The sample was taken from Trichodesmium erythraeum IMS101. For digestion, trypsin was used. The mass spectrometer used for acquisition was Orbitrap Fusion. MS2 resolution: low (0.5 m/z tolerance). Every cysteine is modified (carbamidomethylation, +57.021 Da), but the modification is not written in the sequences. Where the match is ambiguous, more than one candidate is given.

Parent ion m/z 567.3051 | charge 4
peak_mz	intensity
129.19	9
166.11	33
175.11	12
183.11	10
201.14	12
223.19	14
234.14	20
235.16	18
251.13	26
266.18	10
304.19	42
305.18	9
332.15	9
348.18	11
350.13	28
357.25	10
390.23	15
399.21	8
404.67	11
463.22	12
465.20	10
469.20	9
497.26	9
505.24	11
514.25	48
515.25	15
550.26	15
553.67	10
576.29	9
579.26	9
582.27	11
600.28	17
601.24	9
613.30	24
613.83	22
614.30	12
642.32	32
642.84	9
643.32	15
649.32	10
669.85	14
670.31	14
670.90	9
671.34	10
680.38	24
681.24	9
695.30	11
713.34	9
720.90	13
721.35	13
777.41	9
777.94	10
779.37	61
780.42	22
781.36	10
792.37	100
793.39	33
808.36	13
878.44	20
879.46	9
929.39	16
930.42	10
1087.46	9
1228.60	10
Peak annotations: y_1 175.11, a_2 or b_4-H2O^2+ 223.19, b_2 251.13, y_2 304.19, b_3 348.18, b_6^2+ 357.25, b_4 463.22, y_7^2+ 465.20, y_9^2+ 550.26, y_4 582.27, b_5 600.28, b_11^2+ 613.30, b_12^2+ 669.85, y_5 695.30, b_6 713.34, y_12^2+ 721.35, y_13^2+ or b_14-H2O^2+ 777.41, y_6 792.37, y_6 M+1 793.39, y_7 929.39, y_7 M+1 930.42, y_10 1228.60
Likeliest peptide: IHPN(+0.98)HIIVIEGLHPLYDER
ID confidence: 95%
Formula: C104H160N28O29; Error: +0.3 ppm; Intensity explained: 40%; Bond coverage: 15 of 18; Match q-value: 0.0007; Source protein: phosphoribulokinase (Tery_3654, Q10YF7); Protein's organism: Trichodesmium erythraeum; Order not shown by the fragments: I1-H2, V8-I9, Y16-D17